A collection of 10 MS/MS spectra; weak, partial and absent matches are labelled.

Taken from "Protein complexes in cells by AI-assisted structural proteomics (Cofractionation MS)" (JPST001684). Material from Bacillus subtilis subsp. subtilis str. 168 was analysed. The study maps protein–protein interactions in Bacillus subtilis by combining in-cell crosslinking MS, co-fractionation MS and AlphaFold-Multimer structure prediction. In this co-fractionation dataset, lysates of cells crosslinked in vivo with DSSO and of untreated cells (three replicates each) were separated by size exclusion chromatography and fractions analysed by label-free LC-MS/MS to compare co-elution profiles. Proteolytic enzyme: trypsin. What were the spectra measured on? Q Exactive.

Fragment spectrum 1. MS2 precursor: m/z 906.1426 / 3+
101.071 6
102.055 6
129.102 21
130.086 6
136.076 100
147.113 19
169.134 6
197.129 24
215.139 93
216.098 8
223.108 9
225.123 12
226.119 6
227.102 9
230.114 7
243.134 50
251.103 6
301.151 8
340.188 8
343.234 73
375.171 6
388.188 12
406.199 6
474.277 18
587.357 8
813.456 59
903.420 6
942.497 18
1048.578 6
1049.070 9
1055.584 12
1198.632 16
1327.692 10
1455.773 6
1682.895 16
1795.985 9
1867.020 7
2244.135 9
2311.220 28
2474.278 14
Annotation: 147.113 y1+ | 343.234 y3+ | 474.277 y4+ | 587.357 y5+ | 813.456 y7+ | 942.497 y8+ | 1055.584 y9+ | 1198.632 y10+ | 1327.692 y11+ | 1455.773 y12+ | 1682.895 y14+ | 1795.985 y15+ | 1867.020 y16+ | 1048.578 y18++ | 2311.220 y20+ | 2474.278 y21+ | 243.134 b2+ | 406.199 b3+ | 129.102 y1-H2O+ | 130.086 y1-NH3+ | 225.123 b2-H2O+ | 388.188 b3-H2O+ | 903.420 b8-H2O+ | 102.055 a1+ | 215.139 a2+ | 169.134 PV-CO internal | 197.129 PV internal | 216.098 SQ internal | 223.108 YS-CO internal | 227.102 EP internal | 230.114 QT internal | 251.103 YS internal | 301.151 TQA internal | 340.188 IEP internal | 101.071 Q immonium | 136.076 Y immonium
Putative IDs:
1) ELYSQTQAILNKEE(me)IEPEIMPVK (confidence 85%)
Mass error: +0.7 ppm
Order taken from the database: E1-L2, S4-Q5, T6-Q7, L10-N11, P17-E18, P21-V22

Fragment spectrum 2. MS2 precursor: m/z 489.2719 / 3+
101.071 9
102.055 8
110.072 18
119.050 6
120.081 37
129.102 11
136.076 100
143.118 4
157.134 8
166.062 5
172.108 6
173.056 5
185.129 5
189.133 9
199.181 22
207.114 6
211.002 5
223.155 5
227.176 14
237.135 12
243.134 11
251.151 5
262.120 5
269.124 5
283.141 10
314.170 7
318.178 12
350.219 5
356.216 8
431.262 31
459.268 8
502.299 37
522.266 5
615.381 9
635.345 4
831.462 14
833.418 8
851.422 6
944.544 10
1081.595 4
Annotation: 189.133 y1+ | 318.178 y2+ | 431.262 y3+ | 502.299 y4+ | 615.381 y5+ | 831.462 y7+ | 944.544 y8+ | 1081.595 y9+ | 173.056 b2+ | 522.266 b5+ | 635.345 b6+ | 851.422 b8+ | 172.108 y1-NH3+ | 833.418 b8-H2O+ | 314.170 ELA internal | 350.219 LVH internal | 102.055 E immonium | 110.072 H immonium
Putative IDs:
1) DGLVHISELALER(me) (confidence 75%)
2) DGLVHISELALE(me)R (confidence 10%)
The fragments leave the site open.

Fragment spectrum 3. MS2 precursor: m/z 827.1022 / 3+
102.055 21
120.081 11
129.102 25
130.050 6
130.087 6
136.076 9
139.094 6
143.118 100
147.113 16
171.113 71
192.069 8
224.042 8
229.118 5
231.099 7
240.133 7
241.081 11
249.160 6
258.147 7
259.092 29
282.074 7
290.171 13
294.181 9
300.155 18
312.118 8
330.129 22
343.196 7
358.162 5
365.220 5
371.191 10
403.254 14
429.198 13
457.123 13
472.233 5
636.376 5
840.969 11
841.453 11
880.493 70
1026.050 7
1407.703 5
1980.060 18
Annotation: 147.113 y1+ | 290.171 y2+ | 403.254 y3+ | 1980.060 y17+ | 1026.050 y18++ | 171.113 b2+ | 300.155 b3+ | 429.198 b4+ | 129.102 y1-H2O+ | 130.087 y1-NH3+ | 143.118 a2+ | 229.118 VE internal | 231.099 EE-CO internal | 241.081 EE-H2O internal | 259.092 EE internal | 312.118 EEA-H2O internal | 330.129 EEA internal | 358.162 VEE internal | 371.191 EAGI internal | 102.055 E immonium
Putative IDs:
1) AVEEAGIEPVDRPEIDVEKIE(me)K (confidence 40%)

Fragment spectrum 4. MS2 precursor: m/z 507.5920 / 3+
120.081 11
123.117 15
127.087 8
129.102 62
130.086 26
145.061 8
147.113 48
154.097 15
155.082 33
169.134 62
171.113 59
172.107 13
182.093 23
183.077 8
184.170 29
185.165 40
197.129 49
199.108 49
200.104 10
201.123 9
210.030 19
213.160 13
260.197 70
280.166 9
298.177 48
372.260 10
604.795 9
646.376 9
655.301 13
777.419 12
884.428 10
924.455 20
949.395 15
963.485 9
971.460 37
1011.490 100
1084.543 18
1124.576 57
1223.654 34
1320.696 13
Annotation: 147.113 y1+ | 260.197 y2+ | 646.376 y5+ | 777.419 y6+ | 963.485 y8+ | 604.795 y11++ | 200.104 b2+ | 129.102 y1-H2O+ | 130.086 y1-NH3+ | 182.093 b2-H2O+ | 183.077 b2-NH3+ | 655.301 b7-H2O+ | 172.107 a2+
Putative IDs:
1) QAIGSTDAMKE(me)DLK (confidence 55%)
2) QAIGSTDAMKED(me)LK (confidence 30%)
The fragments leave the site open.

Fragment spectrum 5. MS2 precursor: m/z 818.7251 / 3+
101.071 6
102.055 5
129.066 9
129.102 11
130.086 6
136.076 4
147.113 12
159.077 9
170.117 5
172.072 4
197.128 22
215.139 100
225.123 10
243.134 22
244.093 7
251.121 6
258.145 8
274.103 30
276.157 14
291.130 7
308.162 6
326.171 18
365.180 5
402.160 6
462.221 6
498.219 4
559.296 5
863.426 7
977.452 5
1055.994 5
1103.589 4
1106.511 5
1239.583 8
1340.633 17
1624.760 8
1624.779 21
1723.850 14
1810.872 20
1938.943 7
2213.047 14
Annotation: -
Putative IDs: no confident match

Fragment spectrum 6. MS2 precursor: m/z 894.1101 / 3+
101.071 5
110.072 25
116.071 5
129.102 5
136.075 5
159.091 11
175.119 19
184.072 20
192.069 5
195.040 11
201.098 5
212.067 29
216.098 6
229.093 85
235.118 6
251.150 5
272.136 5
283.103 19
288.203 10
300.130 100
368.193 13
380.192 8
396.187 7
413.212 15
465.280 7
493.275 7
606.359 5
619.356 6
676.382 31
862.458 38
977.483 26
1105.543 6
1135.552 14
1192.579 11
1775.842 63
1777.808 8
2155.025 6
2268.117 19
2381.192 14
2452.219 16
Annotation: 175.119 y1+ | 288.203 y2+ | 619.356 y5+ | 676.382 y6+ | 862.458 y7+ | 977.483 y8+ | 1105.543 y9+ | 1192.579 y10+ | 1775.842 y17+ | 2155.025 y20+ | 2268.117 y21+ | 2381.192 y22+ | 2452.219 y23+ | 229.093 b2+ | 300.130 b3+ | 413.212 b4+ | 212.067 b2-NH3+ | 283.103 b3-NH3+ | 396.187 b4-NH3+ | 201.098 a2+ | 272.136 a3+ | 216.098 SQ internal | 235.118 HP internal | 251.150 LH internal | 380.192 ELH internal | 493.275 LELH internal | 101.071 Q immonium | 110.072 H immonium | 159.091 W immonium
Putative IDs:
1) NNAILELHPGAGGTE(me)SQDWGSMLLR (confidence 75%)

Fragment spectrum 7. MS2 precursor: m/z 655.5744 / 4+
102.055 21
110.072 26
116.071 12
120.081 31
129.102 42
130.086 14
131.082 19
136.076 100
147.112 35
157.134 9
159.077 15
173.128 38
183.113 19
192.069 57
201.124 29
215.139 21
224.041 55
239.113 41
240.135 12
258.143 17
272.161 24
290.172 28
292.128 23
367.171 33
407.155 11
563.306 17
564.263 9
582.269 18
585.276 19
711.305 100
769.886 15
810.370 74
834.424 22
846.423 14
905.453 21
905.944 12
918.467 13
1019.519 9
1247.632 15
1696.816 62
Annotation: 147.112 y1+ | 290.172 y2+ | 918.467 y7+ | 1019.519 y8+ | 1247.632 y10+ | 769.886 y12++ | 1696.816 y14+ | 905.453 y15++ | 239.113 b2+ | 367.171 b3+ | 582.269 b5+ | 711.305 b6+ | 810.370 b7+ | 129.102 y1-H2O+ | 130.086 y1-NH3+ | 272.161 y2-H2O+ | 131.082 SA-CO internal | 159.077 SA internal | 173.128 IS-CO internal | 183.113 IS-H2O internal | 201.124 IS internal | 215.139 LT internal | 240.135 KE-H2O internal | 258.143 KE internal | 292.128 YQ internal | 407.155 YQD internal | 102.055 E immonium | 110.072 H immonium | 136.076 Y immonium
Putative IDs:
1) THQSQEVISAYQDLTKEELEE(me)K (confidence 70%)
2) THQSQEVISAYQDLTKEELE(me)EK (confidence 5%)
3) THQSQEVISAYQDLTKE(me)ELEEK (confidence 5%)
4) THQSQEVISAYQDLTKEE(me)LEEK (confidence 5%)
The fragments leave the site open.

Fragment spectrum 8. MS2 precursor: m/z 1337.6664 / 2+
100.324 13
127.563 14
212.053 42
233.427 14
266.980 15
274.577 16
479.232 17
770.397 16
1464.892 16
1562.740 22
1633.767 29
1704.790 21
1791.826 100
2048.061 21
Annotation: -
Putative IDs: no peptide assigned

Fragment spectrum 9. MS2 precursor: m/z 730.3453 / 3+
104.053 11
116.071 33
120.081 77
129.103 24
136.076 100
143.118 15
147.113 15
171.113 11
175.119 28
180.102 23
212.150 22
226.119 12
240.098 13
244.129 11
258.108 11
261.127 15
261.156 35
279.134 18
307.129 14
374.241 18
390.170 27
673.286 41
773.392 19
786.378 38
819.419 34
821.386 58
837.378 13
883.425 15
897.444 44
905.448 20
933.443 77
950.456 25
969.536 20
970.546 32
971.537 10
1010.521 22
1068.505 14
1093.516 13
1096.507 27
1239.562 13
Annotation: 147.113 y1+ | 261.156 y2+ | 374.241 y3+ | 819.419 y8+ | 950.456 y9+ | 1093.516 y10+ | 673.286 b6+ | 786.378 b7+ | 933.443 b8+ | 1096.507 b9+ | 1239.562 b10+ | 129.103 y1-H2O+ | 244.129 y2-NH3+ | 905.448 a8+ | 1068.505 a9+ | 279.134 YE(me)-CO internal | 307.129 YE(me) internal | 104.053 M immonium | 120.081 F immonium | 136.076 Y immonium
Putative IDs:
1) TREGNDLFYE(me)MSDSGVINK (confidence 90%)
Mass error: +1.6 ppm
Order taken from the database: T1-D6, S12-V16

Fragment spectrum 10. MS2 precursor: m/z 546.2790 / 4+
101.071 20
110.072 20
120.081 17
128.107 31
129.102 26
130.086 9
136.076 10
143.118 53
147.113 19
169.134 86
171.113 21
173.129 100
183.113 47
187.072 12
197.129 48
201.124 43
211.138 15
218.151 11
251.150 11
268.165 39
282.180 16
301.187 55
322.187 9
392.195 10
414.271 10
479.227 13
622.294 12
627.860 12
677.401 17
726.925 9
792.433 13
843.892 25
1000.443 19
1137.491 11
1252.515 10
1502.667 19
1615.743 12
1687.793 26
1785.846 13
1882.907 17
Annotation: 147.113 y1+ | 218.151 y2+ | 392.195 y3+ | 479.227 y4+ | 622.294 y5+ | 1000.443 y9+ | 1137.491 y10+ | 1252.515 y11+ | 1502.667 y13+ | 1615.743 y14+ | 843.892 y15++ | 1785.846 y16+ | 1882.907 y17+ | 201.124 b2+ | 129.102 y1-H2O+ | 130.086 y1-NH3+ | 183.113 b2-H2O+ | 282.180 b3-H2O+ | 173.129 a2+ | 143.118 VA-CO internal | 169.134 VP-CO internal | 171.113 VA internal | 197.129 VP internal | 251.150 IH internal | 268.165 PVA internal | 322.187 AIH internal | 110.072 H immonium | 120.081 F immonium
Putative IDs:
1) VTVPVAIHLDHGSSFE[+14.0157]SC[+71.0371]AK (confidence 40%)